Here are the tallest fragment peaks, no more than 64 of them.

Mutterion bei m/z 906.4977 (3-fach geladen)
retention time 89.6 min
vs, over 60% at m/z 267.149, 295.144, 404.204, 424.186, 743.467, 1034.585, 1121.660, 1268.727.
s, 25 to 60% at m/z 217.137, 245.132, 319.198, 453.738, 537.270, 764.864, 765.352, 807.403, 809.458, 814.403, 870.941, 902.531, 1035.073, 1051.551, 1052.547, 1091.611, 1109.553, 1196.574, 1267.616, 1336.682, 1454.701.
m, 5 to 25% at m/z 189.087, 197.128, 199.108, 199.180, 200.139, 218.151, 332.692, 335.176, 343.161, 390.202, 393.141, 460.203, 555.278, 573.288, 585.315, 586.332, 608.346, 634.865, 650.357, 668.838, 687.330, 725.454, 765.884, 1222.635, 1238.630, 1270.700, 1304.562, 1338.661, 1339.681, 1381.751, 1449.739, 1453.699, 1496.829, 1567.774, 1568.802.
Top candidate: FFELIKDTDINIFSYKPTLLTAK (0.99)
Modified residues: none; Monoisotopic mass: 2716.4728 Da; Precursor error: -0.5 ppm; Matched intensity: 46%; Bonds covered: 12 of 22; Protein match: Cap-specific mRNA (nucleoside-2'-O-)-methyltransferase 1 (Cmtr1, Q9DBC3); Protein positions: 557-579; Protein's organism: Mus musculus; Precursor neutral mass: 2716.471 Da
Fragment ions: 199.11 (internal-PT) | 200.14 (y2-H2O) | 218.15 (y2) | 267.15 (a2) | 295.14 (b2) | 319.20 (y3) | 343.16 (internal-DIN) | 390.20 (internal-FEL) | 424.19 (b3) | 460.20 (internal-KDTD) | 537.27 (b4) | 555.28 (b9²⁺) | 634.87 (y11²⁺) | 650.36 (b5) | 668.84 (b11²⁺) | 725.45 (y7-H2O) | 743.47 (y7) | 1034.59 (y18²⁺) | 1109.55 (b9) | 1121.66 (y10) | 1222.64 (b10) | 1268.73 (y11) | 1336.68 (b11)

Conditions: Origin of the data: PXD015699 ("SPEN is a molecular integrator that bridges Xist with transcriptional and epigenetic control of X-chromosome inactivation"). Biological source: Mus musculus. Recorded for this sample: material: nuclear extract; extract: GFP-trap immunoprecipitate. Proteins were proteolysed with trypsin. These are HCD spectra acquired on Q Exactive HF-X.